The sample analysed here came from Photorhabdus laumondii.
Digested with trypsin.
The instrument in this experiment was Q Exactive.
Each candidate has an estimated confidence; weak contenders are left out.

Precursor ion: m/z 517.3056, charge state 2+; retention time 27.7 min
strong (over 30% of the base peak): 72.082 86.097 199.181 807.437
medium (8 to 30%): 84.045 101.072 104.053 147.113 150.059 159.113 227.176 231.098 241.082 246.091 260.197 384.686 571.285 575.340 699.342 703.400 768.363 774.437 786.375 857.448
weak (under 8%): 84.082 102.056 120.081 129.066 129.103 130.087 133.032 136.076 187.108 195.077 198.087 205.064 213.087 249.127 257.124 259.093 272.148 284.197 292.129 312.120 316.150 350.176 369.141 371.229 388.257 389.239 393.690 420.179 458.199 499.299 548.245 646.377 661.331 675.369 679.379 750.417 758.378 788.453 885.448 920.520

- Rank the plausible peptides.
    LIGAYQQLK (confidence 99%)

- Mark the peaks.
  86.097 immonium L/I
199.181 a2+
807.437 y7+
101.072 immonium Q
84.045 immonium Q-NH3
147.113 y1+
227.176 b2+
260.197 y2+
129.103 y1-H2O+
129.066 internal GA
136.076 immonium Y
679.379 y5+
371.229 y3-NH3+
292.129 internal YQ
130.087 y1-NH3+
84.082 immonium K-NH3
920.520 y8+
284.197 b3+
388.257 y3+
750.417 y6+
257.124 internal QQ